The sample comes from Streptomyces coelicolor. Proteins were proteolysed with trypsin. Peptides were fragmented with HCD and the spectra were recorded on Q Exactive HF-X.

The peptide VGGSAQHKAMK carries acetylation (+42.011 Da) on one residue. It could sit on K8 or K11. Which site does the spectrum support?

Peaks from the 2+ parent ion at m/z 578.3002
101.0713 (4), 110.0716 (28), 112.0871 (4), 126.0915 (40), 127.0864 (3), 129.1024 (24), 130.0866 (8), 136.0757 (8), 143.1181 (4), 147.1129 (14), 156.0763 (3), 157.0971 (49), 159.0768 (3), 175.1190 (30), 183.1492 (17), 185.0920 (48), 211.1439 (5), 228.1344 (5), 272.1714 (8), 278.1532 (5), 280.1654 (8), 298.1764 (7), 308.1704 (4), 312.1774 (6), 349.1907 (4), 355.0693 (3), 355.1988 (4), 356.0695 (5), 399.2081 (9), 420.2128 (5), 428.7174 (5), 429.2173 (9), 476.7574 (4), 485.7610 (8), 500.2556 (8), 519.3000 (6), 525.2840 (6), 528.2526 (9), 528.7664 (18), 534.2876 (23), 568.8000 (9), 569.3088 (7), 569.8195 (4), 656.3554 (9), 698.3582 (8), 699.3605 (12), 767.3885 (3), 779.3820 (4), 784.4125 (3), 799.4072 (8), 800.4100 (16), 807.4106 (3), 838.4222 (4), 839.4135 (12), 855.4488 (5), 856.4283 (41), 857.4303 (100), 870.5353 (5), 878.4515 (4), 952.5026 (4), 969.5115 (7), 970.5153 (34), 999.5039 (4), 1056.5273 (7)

Result: site K8, VGGSAQHK(ac)AMK. y1+ at 147.1129, y2+ at 278.1532 and b9+ at 878.4515: consistent with K8, not with K11.

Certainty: 99%
Labelled peaks: b2+ at 157.0971 | K(ac)-NH3 immonium at 126.0915 | H immonium at 110.0716 | a2+ at 129.1024 | y10++ at 528.7664 | y1+ at 147.1129 | y5+ at 656.3554 | y1-NH3+ at 130.0866 | y10+ at 1056.5273 | y4+ at 519.3000 | y2+ at 278.1532 | y7+ at 855.4488 | b9+ at 878.4515 | K(ac) immonium at 143.1181 | y7-NH3+ at 838.4222 | Q immonium at 101.0713 | y3+ at 349.1907 | y9+ at 999.5039 | y6+ at 784.4125 | b8+ at 807.4106 | y6-NH3+ at 767.3885